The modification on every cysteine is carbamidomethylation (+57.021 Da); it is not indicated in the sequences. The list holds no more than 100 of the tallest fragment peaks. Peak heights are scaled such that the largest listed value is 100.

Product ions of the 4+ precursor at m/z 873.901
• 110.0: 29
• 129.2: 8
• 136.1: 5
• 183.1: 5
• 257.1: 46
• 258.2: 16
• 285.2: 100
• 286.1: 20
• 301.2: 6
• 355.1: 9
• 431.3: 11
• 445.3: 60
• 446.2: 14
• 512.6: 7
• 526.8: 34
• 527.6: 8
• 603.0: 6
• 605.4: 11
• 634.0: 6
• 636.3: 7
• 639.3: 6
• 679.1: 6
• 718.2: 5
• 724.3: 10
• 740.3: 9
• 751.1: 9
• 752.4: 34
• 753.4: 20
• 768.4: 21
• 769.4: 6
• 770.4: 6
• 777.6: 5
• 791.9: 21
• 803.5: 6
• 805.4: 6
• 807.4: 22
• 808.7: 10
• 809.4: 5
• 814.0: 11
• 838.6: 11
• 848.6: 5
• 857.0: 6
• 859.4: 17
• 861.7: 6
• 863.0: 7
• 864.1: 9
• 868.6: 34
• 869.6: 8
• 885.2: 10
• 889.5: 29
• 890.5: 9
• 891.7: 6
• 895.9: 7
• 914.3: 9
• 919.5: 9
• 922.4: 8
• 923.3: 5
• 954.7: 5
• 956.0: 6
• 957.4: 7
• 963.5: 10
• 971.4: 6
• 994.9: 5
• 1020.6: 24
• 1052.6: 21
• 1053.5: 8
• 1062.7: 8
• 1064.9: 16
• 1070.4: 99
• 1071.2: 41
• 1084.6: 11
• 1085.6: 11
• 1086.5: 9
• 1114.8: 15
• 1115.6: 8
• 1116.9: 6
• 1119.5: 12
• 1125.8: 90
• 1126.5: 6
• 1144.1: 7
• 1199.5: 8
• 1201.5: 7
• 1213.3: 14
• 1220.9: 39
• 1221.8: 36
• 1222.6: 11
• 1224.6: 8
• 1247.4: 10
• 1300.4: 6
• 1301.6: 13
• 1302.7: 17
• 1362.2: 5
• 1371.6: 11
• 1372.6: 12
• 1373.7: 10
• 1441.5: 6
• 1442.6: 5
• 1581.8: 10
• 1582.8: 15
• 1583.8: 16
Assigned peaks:
y5+	636.3
y7+	807.4
y8+	922.4
y11+	1301.6
y14++	791.9
y21++	1114.8
y23++	1220.9
y24++	1302.7
y30+++	1070.4
y31+++	1119.5
b2+	285.2
b6+	639.3
b7+	752.4
b8+	889.5
b8++	445.3
b9+	1052.6
b9++	526.8
b14++	777.6
b18++	956.0
y1-H2O+	129.2
y20-H2O++	1062.7
y25-H2O++	1362.2
a2+	257.1
y14+ or a15+	1582.8
imm. H	110.0
imm. Y	136.1
b7+ 13C	753.4
b8+ 13C	890.5
y8+ 13C	923.3
b9+ 13C	1053.5
Top candidate: HFPEAGIHYPDSTTGDGKPLATDYN[Deamidated]GNCSLEK
Probability correct: 95%
Formula: C151H222N40O54S | Calculated mass: 3491.5576 Da | Matched intensity: 47% | Cleavages seen: 13 of 31 | Source protein: NADH dehydrogenase [ubiquinone] 1 alpha subcomplex subunit 10, mitochondrial (NDUFA10, O95299) | Position in protein: 85-116 | Species: Homo sapiens

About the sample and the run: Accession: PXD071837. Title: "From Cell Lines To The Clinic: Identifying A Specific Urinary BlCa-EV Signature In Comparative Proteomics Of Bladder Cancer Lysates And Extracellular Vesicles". Taxonomy: Homo sapiens. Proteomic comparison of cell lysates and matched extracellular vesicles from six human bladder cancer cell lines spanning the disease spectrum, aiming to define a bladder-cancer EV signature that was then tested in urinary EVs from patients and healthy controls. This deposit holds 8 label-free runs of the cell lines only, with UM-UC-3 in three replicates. Proteins were cut into peptides with trypsin. Instrument = Orbitrap Eclipse; fragmentation = HCD. Low-resolution MS/MS; allow 0.5 m/z on fragment masses.